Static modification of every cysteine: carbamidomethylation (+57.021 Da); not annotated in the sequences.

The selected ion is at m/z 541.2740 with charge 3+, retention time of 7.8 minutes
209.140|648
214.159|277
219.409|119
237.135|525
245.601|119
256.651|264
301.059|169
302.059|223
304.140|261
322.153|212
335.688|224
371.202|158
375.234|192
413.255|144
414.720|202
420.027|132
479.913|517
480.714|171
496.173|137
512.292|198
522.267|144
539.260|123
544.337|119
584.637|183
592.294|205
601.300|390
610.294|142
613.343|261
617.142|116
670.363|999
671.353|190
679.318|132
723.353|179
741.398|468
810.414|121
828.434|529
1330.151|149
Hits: {"SPHVTGSGASAGTHK[Lactyl]R": "90%"}
Modifications: lactylation on K15
Calculated monoisotopic mass: 1620.7968 Da
Intensity explained: 72%
Protein: Protein AF-17 (MLLT6, P55198)
Observed mass: 1620.800 Da
Order not fixed by the main ion series: S1-P2, G6-G8, K15-R16
Assigned peaks: 209.14: internal-HV-CO; 237.14: internal-HV; 256.65: y3++; 304.14: b3-H2O; 322.15: b3; 335.69: y5++; 371.20: y6++; 375.23: y2; 414.72: y7++; 479.91: y14+++; 512.29: y3; 522.27: b5; 592.29: y12-H2O++; 601.30: y12++; 613.34: y4; 670.36: y5; 723.35: b8; 741.40: y6; 810.41: y7-H2O; 828.43: y7

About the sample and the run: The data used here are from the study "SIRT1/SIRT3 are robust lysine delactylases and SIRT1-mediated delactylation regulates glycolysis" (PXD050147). The sample comes from Homo sapiens. Conditions of this sample: strain: HepG2; material: cells; health: hepatoblastoma; genotype: wild type; extract: lysine lactylation peptide enrichment (pan anti-Kla). Protease: trypsin. Fragment spectra were generated by HCD and measured on Q Exactive HF.